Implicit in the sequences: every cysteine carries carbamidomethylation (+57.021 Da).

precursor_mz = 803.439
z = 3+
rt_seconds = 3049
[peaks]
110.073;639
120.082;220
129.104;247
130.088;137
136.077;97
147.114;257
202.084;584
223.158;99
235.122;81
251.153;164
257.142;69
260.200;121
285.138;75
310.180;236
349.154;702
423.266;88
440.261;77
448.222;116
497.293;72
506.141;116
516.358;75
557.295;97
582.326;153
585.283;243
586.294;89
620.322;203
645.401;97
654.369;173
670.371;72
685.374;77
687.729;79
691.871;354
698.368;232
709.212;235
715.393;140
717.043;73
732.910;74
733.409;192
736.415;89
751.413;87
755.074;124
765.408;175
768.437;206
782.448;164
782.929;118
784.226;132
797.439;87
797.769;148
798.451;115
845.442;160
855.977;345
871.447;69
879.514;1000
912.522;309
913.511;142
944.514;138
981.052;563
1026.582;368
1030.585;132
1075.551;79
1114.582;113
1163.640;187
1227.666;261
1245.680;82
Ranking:
- SNFVHLFVSTLHFPHEQKIK 99%
Protein match: Torsin-1B (TOR1B, O14657) | Position in protein: 133-152 | Order taken from the database: S1-N2, S9-L11, P14-H15, Q17-K18
Fragment assignments:
* 110.073 = immonium H
* 120.082 = immonium F
* 129.104 = y1-H2O
* 130.088 = y1-NH3
* 147.114 = y1
* 202.084 = b2
* 223.158 = internal HL-CO
* 235.122 = internal PH
* 251.153 = internal HL
* 257.142 = internal HF-CO
* 260.200 = y2
* 285.138 = internal HF
* 349.154 = b3
* 440.261 = y7 2+
* 448.222 = b4
* 497.293 = internal FVHL
* 516.358 = y4
* 582.326 = y9 2+
* 585.283 = b5
* 620.322 = internal PHEQK
* 645.401 = y5
* 670.371 = a6
* 691.871 = b12 2+
* 698.368 = b6
* 732.910 = y12 2+
* 733.409 = internal PHEQKI
* 736.415 = y18 3+
* 765.408 = b13 2+
* 797.439 = prec-H2O 3+
* 797.769 = prec-NH3 3+
* 845.442 = b7
* 855.977 = y14 2+
* 879.514 = y7
* 912.522 = y15 2+
* 944.514 = b8
* 981.052 = y16 2+
* 1026.582 = y8
* 1030.585 = y17 2+
* 1114.582 = b10-H2O
* 1163.640 = y9
* 1227.666 = b11-H2O
* 1245.680 = b11

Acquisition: Taxonomy: Homo sapiens. Cleavage enzyme: trypsin. Fragmentation mode: HCD.